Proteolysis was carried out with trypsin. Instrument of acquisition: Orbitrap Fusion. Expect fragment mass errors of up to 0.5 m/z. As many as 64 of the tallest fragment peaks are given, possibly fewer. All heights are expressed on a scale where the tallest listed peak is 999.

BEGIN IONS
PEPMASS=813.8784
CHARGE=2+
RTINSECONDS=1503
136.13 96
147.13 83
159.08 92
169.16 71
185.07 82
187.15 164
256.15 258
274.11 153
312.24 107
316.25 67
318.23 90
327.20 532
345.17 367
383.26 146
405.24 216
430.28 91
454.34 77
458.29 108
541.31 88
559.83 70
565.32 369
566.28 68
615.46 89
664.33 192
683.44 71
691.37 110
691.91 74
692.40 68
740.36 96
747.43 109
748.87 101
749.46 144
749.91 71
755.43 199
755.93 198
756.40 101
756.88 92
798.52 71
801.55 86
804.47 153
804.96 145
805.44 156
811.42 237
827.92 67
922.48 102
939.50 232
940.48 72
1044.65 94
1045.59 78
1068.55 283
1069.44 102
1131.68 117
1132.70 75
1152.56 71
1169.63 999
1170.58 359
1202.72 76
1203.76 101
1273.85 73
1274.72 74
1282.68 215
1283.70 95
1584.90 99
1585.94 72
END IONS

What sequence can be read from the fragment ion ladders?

Precursor neutral mass is 1625.742 Da (m/z 813.8784, charge state 2+).

y ladder as read from the C-terminus, with water plus a proton (19.018) as the base:
y1 147.13: +128.11 = K/Q
y3 318.23: +171.10 = a gap that could be G + N
y4 405.24: +87.01 = S
y5 565.32: +160.08 = C(+57.02)
y6 664.33: +99.01 = V
y7 811.42: +147.09 = F
y8 939.50: +128.08 = K/Q
y9 1068.55: +129.05 = E
y10 1169.63: +101.08 = T
y11 1282.68: +113.05 = L/I
From the last y ion to the intact peptide (MH+): 344.07 = an unread stretch

The b ladder begins at 1.007 (a proton) and is read from the N-terminus:
b? 187.15: +186.14 = a gap that could be W, or A + D, or E + G, or S + V
b? 274.11: +86.96 = S
b? 345.17: +71.06 = A
b? 458.29: +113.12 = L/I

These steps get as far as [gap 186.14]SALTE(K/Q)FVC(+57.02)S[gap 171.10](K/Q), leaving the gaps open. Any L could be I.

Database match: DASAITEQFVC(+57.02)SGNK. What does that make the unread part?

DA accounts for the 186.14 gap (calc. 186.064).
GN accounts for the 171.10 gap (calc. 171.064).
Its calculated mass is 1625.736 Da, and the precursor gives 1625.742.

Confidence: 99%
Assignments: 1169.63 -> y10, 327.20 -> b4-H2O, 565.32 -> y5, 345.17 -> b4, 1170.58 -> y10 isotope, 1068.55 -> y9, 256.15 -> b3-H2O, 811.42 -> y7, 939.50 -> y8, 405.24 -> y4, 1282.68 -> y11, 664.33 -> y6, 187.15 -> b2, 274.11 -> b3, 804.96 -> prec-H2O^2, 747.43 -> y14-H2O^2, 458.29 -> b5, 1069.44 -> y9 isotope, 922.48 -> y8-NH3, 1283.70 -> y11 isotope, 1044.65 -> b10-H2O, 159.08 -> a2, 430.28 -> a5, 318.23 -> y3, 541.31 -> b6-H2O, 147.13 -> y1, 940.48 -> y8 isotope, 169.16 -> b2-H2O, 798.52 -> b8-H2O, 1152.56 -> y10-NH3, 566.28 -> y5 isotope